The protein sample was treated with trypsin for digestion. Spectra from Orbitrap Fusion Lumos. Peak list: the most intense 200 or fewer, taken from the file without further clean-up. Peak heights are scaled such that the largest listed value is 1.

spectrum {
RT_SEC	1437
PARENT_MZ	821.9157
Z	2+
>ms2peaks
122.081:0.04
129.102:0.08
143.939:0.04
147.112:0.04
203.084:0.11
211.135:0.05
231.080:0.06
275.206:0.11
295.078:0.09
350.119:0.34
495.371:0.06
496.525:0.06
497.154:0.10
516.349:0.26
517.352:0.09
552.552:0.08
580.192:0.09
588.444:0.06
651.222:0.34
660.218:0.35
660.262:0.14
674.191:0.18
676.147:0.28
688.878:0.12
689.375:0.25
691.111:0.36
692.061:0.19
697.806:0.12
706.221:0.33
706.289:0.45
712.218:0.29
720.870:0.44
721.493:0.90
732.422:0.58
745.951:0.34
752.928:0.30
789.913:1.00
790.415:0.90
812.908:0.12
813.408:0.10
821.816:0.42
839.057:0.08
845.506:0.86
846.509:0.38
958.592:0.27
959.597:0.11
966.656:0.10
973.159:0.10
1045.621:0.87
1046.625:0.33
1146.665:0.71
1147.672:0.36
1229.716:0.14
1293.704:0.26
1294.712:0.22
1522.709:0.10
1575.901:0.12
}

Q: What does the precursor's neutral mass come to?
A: 1641.817 Da, where the mass equals 2 times (m/z − 1.00728).

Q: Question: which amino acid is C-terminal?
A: Lysine, i.e. K.

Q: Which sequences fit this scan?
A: MAM[Oxidation]M[Oxidation]TSIITDLQKK
P(correct): 99%

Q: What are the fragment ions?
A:
* 129.102 = y(1)-H2O
* 147.112 = y(1)
* 203.084 = b(2)
* 275.206 = y(2)
* 295.078 = int(M[Oxidation]M[Oxidation])
* 350.119 = b(3)
* 497.154 = b(4)
* 516.349 = y(4)
* 517.352 = y(4) M+1
* 580.192 = b(5)-H2O
* 688.878 = y(12)-CH4SO++
* 720.870 = y(12)++
* 732.422 = y(6)
* 789.913 = precursor-CH4SO++
* 790.415 = precursor-CH4SO++ M+1
* 812.908 = precursor-H2O++
* 813.408 = precursor-H2O++ M+1
* 845.506 = y(7)
* 846.509 = y(7) M+1
* 958.592 = y(8)
* 959.597 = y(8) M+1
* 1045.621 = y(9)
* 1046.625 = y(9) M+1
* 1146.665 = y(10)
* 1147.672 = y(10) M+1
* 1293.704 = y(11)
* 1294.712 = y(11) M+1

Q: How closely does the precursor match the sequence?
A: The computed m/z is 821.9143; the error is therefore +1.7 ppm.